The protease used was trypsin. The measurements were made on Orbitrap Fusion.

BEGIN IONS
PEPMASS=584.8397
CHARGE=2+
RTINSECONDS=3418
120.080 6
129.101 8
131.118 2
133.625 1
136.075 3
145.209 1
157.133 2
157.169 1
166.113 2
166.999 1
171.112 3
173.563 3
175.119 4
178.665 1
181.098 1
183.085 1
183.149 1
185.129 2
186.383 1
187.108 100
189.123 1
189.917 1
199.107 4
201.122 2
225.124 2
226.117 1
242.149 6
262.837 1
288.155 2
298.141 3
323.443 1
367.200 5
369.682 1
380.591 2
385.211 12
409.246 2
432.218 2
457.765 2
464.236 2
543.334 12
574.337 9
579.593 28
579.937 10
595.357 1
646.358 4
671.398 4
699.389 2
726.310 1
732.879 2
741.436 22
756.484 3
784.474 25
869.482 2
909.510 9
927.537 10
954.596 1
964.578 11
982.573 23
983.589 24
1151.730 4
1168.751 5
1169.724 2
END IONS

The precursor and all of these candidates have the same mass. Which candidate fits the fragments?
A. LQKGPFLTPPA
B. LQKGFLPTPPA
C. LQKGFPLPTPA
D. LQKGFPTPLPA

LQKGFPLPTPA, listed as C.

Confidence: 99%
Identified fragments:
* 187.108 = y2+
* 288.155 = y3+
* 385.211 = y4+
* 927.537 = y9+
* 242.149 = b2+
* 574.337 = b5+
* 671.398 = b6+
* 784.474 = b7+
* 982.573 = b9+
* 367.200 = y4-H2O+
* 909.510 = y9-H2O+
* 225.124 = b2-NH3+
* 964.578 = b9-H2O+
* 756.484 = a7+
* 171.112 = int(PT-CO)
* 181.098 = int(PT-H2O)
* 199.107 = int(PT)
* 409.246 = int(PLPT)
* 120.080 = imm F